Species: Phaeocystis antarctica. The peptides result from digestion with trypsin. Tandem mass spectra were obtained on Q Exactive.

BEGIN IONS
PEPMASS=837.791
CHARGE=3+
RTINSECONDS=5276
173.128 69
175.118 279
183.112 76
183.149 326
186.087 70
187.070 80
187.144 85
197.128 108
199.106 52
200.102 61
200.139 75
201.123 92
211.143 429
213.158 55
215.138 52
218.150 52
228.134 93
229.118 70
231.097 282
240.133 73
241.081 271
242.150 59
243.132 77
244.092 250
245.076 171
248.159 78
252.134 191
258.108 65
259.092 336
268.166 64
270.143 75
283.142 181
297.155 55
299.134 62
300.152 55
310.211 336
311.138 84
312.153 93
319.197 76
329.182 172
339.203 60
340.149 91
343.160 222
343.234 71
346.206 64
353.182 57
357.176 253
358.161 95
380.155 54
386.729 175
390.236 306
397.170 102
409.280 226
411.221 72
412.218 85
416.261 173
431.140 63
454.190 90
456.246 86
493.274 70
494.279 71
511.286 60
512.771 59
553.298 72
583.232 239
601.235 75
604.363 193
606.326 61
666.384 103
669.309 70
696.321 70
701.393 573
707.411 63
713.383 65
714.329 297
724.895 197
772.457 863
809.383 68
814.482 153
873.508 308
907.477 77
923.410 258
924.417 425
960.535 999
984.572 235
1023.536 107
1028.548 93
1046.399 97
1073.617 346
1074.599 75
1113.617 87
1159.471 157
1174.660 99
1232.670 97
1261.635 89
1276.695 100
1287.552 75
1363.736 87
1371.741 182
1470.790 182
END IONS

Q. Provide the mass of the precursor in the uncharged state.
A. 2510.351 Da, the result of (m/z minus 1.00728) times 3.

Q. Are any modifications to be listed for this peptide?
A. Negative.

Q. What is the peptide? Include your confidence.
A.
1) EEVGGELPIVVGTGTISTPATIAATK, 99%

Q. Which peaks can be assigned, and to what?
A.
mz,ion
231.097,a2+
241.081,b2-H2O+
244.092,internal GGE
248.159,y2+
252.134,internal TPA-H2O
259.092,b2+
270.143,internal TPA
300.152,internal GEL
310.211,internal PIV
319.197,y3+
340.149,b3-H2O+
343.160,internal EVGG
357.176,internal GGEL
358.161,b3+
386.729,y8++
390.236,y4+
397.170,b4-H2O+
409.280,internal PIVV
454.190,b5-H2O+
583.232,b6-H2O+
601.235,b6+
604.363,y6+
696.321,b7-H2O+
714.329,b7+
772.457,y8+
873.508,y9+
960.535,y10+
1023.536,b10+
1073.617,y11+
1174.660,y12+
1371.741,y15-H2O+
1470.790,y16-H2O+